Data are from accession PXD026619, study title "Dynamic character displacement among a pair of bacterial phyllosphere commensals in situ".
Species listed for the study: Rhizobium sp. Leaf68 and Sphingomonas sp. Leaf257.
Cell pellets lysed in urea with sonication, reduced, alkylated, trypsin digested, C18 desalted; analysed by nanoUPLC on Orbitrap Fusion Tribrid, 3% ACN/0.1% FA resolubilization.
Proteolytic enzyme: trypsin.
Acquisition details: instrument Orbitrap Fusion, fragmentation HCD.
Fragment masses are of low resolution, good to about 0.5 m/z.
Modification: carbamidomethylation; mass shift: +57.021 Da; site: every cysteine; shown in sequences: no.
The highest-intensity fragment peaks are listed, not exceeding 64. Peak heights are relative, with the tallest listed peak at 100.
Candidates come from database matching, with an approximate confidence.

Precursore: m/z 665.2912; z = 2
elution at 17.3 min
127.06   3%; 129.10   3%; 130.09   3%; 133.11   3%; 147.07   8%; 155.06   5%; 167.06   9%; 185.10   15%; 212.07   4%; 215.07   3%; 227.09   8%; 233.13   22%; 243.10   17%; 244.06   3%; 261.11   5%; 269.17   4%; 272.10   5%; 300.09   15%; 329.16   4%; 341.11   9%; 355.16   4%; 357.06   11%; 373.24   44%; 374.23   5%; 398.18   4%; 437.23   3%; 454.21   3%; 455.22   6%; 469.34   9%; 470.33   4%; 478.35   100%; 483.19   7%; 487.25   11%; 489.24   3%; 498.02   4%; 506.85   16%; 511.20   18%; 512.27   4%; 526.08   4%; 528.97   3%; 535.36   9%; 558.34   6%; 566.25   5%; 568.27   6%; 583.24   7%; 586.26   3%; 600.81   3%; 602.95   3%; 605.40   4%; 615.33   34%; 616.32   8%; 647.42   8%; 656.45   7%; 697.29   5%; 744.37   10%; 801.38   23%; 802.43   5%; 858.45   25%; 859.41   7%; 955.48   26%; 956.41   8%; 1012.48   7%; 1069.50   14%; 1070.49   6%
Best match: EMGGPGGEGANPEK (0.99)
Mods: none
Elemental formula: C53H84N16O22S
Matched intensity: 78%
Bonds covered: 12 of 13
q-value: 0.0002
Annotation: 129.10 -> y1-H2O+ | 147.07 -> y1+ | 233.13 -> a2+ | 243.10 -> b2-H2O+ | 261.11 -> b2+ | 300.09 -> b3-H2O+ | 355.16 -> y3-H2O+ | 357.06 -> b4-H2O+ | 373.24 -> y3+ | 374.23 -> y3+ isotope | 454.21 -> b5-H2O+ | 469.34 -> y4-H2O+ or y10-H2O++ | 478.35 -> y10++ | 487.25 -> y4+ | 506.85 -> y11++ | 511.20 -> b6-H2O+ | 512.27 -> b6-H2O+ isotope | 535.36 -> y12++ | 558.34 -> y5+ | 568.27 -> b7-H2O+ | 586.26 -> b7+ | 600.81 -> y13++ | 615.33 -> y6+ | 616.32 -> y6+ isotope | 656.45 -> precursor-H2O++ | 697.29 -> b8-H2O+ | 744.37 -> y7+ | 801.38 -> y8+ | 802.43 -> y8+ isotope | 858.45 -> y9+ | 859.41 -> y9+ isotope | 955.48 -> y10+ | 956.41 -> y10+ isotope | 1012.48 -> y11+ | 1069.50 -> y12+ | 1070.49 -> y12+ isotope